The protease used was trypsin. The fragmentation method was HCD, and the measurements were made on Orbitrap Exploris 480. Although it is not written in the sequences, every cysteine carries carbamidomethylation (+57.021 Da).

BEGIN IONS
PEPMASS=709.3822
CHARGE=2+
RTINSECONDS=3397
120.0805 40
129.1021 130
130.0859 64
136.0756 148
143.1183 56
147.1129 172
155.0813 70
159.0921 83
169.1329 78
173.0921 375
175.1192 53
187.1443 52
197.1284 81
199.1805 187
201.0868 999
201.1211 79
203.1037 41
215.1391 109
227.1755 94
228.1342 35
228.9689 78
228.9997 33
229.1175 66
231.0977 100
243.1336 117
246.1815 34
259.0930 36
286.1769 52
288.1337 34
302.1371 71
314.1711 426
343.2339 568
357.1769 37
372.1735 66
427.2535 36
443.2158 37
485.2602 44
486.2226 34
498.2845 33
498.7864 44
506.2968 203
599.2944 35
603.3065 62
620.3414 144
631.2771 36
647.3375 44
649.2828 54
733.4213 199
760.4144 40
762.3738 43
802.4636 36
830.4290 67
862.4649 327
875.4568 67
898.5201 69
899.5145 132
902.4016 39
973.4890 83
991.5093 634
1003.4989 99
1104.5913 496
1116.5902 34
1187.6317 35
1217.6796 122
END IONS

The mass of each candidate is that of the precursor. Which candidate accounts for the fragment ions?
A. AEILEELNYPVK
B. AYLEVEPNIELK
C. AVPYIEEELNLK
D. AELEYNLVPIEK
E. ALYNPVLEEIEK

A
Matched fragment ions of the b and y series: 13 for A, 1 for B, 1 for C, 6 for D and 3 for E.

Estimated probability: 99%
Fragment ions:
* 129.1021 = y1-H2O+
* 130.0859 = y1-NH3+
* 136.0756 = imm Y
* 147.1129 = y1+
* 169.1329 = int(PV-CO)
* 173.0921 = a2+
* 197.1284 = int(PV)
* 199.1805 = int(IL-CO)
* 201.0868 = b2+
* 215.1391 = int(EI-CO)
* 227.1755 = int(IL)
* 228.1342 = int(LN)
* 231.0977 = int(EE-CO)
* 243.1336 = int(EI)
* 246.1815 = y2+
* 259.0930 = int(EE)
* 286.1769 = a3+
* 314.1711 = b3+
* 343.2339 = y3+
* 357.1769 = int(ELN)
* 372.1735 = int(LEE)
* 427.2535 = b4+
* 485.2602 = int(EILE)
* 486.2226 = int(EELN)
* 506.2968 = y4+
* 603.3065 = y5-NH3+
* 620.3414 = y5+
* 733.4213 = y6+
* 862.4649 = y7+
* 973.4890 = y8-H2O+
* 991.5093 = y8+
* 1104.5913 = y9+
* 1217.6796 = y10+